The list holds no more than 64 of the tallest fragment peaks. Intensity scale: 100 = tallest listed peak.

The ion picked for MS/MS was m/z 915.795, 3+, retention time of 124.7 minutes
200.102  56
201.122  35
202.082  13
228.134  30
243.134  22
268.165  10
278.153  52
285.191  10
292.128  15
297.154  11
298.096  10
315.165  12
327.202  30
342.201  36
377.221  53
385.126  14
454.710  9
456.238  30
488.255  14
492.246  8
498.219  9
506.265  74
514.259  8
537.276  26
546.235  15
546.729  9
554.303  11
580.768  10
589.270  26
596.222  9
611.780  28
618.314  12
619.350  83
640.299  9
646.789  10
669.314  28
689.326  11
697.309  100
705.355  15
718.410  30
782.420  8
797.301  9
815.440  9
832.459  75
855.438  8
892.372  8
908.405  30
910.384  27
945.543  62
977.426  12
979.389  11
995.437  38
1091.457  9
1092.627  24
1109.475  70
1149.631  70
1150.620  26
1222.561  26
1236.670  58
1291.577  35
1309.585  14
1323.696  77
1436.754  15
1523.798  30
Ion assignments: 278.153 y(2) +MK; 377.221 y(3) +V; 506.265 y(4) +E; 619.350 y(5) +L; 718.410 y(6) +V; 832.459 y(7) +N; 945.543 y(8) +L; 1092.627 y(9) +F; 1149.631 y(10) +G; 1236.670 y(11) +S; 1323.696 y(12) +S; 1523.798 y(14) +SL; 200.102 b(3) +GAA; 537.276 b(6) +LSH; 697.309 b(7) +C[+57.0215]; 908.405 b(9) +PN; 454.710 b(9) 2+; 995.437 b(10) +S; 498.219 b(10) 2+; 1109.475 b(11) +N; 1222.561 b(12) +L; 611.780 b(12) 2+; 1309.585 b(13) +S; 488.255 y(4)-H2O; 815.440 y(7)-NH3; 977.426 b(10)-H2O; 1091.457 b(11)-H2O; 546.235 b(11)-H2O 2+; 546.729 b(11)-NH3 2+; 1291.577 b(13)-H2O; 646.789 b(13)-NH3 2+; 669.314 a(7); 201.122 internal-LS; 202.082 internal-NS; 228.134 internal-NL; 243.134 internal-LE; 292.128 internal-SGF; 297.154 internal-SNL-H2O; 298.096 internal-HC[+57.0215]; 315.165 internal-SNL; 327.202 internal-LNV; 342.201 internal-VLE; 385.126 internal-SHC[+57.0215]
Interpretation: GAALSHC[+57.0215]PNSNLSLSSGFLNVLEVMK
Est. probability: 0.99
PTMs: carbamidomethylation on C7 | Chemical formula: C118H193N33O38S2 | Calculated monoisotopic mass: 2744.3626 Da | Matched intensity: 84% | Bonds covered: 19 of 25 | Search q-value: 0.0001 | Taxon: Felis catus | Measured neutral mass: 2744.363 Da

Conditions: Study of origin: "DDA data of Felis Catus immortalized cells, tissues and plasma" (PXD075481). The sample was taken from Felis catus. Recorded for this sample: material: brain tissue; health: healthy. The digesting enzyme was trypsin. Acquisition: HCD on Q Exactive HF.